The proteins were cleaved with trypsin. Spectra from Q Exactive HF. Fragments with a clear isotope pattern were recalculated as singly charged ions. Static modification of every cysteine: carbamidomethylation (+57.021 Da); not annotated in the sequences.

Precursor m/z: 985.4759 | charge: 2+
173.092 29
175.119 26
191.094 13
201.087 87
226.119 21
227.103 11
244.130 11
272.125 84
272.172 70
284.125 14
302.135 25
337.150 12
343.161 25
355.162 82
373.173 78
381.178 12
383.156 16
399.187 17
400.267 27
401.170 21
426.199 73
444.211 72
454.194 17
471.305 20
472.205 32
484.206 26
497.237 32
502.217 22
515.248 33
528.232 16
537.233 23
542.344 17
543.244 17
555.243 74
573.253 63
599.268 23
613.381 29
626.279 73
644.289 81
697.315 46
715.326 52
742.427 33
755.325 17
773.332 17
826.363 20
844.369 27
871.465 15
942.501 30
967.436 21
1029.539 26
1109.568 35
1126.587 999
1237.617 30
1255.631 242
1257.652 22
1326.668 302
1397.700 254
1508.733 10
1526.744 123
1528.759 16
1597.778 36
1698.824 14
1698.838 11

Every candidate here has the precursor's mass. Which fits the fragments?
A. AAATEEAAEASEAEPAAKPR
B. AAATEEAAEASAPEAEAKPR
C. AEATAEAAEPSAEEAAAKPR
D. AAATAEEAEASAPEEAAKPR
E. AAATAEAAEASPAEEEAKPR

Choice C (AEATAEAAEPSAEEAAAKPR). Matched b and y ions stand at 15 for A, 14 for B, 25 for C, 12 for D and 5 for E.

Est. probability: 99%
Ion assignments:
y11	1126.59
y13	1326.67
y14	1397.70
y12	1255.63
y15	1526.74
b2	201.09
b3	272.13
b4-18	355.16
b7	644.29
b4	373.17
b6-18	555.24
b5-18	426.20
b7-18	626.28
b5	444.21
y2	272.17
b6	573.25
b8	715.33
b8-18	697.32
y16	1597.78
y11-17	1109.57
y7	742.43
y12-18	1237.62
y9	942.50
a2	173.09
y6	613.38
b9	844.37
y3	400.27
y10	1029.54
y1	175.12
internal EAT	302.14
internal AEAA	343.16
internal EAAE	401.17
y4	471.31
b9-18	826.36
y5	542.34
y8	871.47
internal EAT-18	284.13
y17	1698.82
internal EP	227.10
a3	244.13
y15-18	1508.73